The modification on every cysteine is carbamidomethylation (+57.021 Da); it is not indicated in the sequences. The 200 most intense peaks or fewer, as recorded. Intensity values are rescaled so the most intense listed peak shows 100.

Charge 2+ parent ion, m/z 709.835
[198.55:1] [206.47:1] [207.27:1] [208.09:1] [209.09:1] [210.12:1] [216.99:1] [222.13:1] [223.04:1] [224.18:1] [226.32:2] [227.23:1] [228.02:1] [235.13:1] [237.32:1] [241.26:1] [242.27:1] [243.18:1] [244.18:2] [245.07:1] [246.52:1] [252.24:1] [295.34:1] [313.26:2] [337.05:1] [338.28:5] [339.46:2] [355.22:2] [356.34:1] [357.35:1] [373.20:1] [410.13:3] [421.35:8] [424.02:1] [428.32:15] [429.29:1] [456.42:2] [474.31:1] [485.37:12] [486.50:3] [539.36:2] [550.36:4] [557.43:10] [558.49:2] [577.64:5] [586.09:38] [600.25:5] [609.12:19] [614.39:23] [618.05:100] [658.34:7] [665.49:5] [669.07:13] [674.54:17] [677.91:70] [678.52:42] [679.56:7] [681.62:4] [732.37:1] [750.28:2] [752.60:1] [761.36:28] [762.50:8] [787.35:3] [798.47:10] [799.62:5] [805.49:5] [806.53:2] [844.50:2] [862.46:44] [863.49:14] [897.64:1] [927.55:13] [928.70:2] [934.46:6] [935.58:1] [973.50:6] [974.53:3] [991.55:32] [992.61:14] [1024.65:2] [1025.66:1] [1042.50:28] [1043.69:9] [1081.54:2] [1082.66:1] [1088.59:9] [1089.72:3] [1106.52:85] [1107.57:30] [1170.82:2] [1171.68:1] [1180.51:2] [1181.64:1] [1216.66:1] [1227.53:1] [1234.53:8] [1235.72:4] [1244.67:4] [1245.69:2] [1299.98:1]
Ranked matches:
#1 ALKDETFEM[Oxidation]YR, probability 99%
Theoretical neutral mass: 1417.6548 Da | Share of listed intensity explained: 63% | Backbone bonds with an ion: 10 of 10 | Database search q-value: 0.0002 | Measured neutral mass: 1417.655 Da | Stretches of unproven order: none
Assigned peaks:
313.26,b3
338.28,y2
410.13,b4-18
428.32,b4
429.29,b4 isotope
485.37,y3
486.50,y3 isotope
539.36,b5-18
557.43,b5
558.49,b5 isotope
609.12,y9-18^2
614.39,y4
618.05,y9^2
658.34,b6
674.54,y10^2
761.36,y5
762.50,y5 isotope
787.35,b7-18
805.49,b7
806.53,b7 isotope
862.46,y6
863.49,y6 isotope
934.46,b8
935.58,b8 isotope
973.50,y7-18
991.55,y7
992.61,y7 isotope
1081.54,b9
1082.66,b9 isotope
1088.59,y8-18
1089.72,y8-18 isotope
1106.52,y8
1107.57,y8 isotope
1234.53,y9
1235.72,y9 isotope
1244.67,b10
1245.69,b10 isotope

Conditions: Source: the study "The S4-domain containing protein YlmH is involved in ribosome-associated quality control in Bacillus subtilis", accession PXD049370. The biological source of the sample is Bacillus subtilis subsp. subtilis str. 168. Conditions of this sample: strain: 168; material: cells; medium: LB; extract: anti-FLAG affinity pull-down, in-gel tryptic digest. Digest: trypsin. Instrument: Q Exactive Plus. Expect fragment mass errors of up to 0.5 m/z.